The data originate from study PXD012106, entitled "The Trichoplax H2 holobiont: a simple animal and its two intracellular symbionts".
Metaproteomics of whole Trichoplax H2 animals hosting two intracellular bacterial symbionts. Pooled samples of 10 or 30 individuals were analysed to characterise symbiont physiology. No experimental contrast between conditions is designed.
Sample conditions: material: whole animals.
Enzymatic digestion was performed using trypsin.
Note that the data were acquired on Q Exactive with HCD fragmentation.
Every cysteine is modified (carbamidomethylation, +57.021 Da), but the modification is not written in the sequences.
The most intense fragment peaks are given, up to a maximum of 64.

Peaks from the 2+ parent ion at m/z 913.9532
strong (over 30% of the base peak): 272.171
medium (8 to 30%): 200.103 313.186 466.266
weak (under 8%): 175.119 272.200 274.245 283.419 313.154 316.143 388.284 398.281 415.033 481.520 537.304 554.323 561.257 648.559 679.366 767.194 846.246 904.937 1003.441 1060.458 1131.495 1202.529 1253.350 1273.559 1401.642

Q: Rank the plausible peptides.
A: QALLGAAAAGGNVGDSSDPR
Confidence: 0.99
Alternatives: none found

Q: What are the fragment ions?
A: y1 at 175.119, y2 at 272.171, y5 at 561.257, y10 at 1003.441, y11 at 1060.458, y12 at 1131.495, y13 at 1202.529, y14 at 1273.559, y16 at 1401.642, b2 at 200.103, b3 at 313.186, b6 at 554.323, b5-NH3 at 466.266, b6-NH3 at 537.304, b8-NH3 at 679.366, p-H2O++ at 904.937

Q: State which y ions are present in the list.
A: y1, y2, y5, y10, y11, y12, y13, y14 and y16.

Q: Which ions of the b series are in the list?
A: b2, b3 and b6.

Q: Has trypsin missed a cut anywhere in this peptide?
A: Zero missed sites.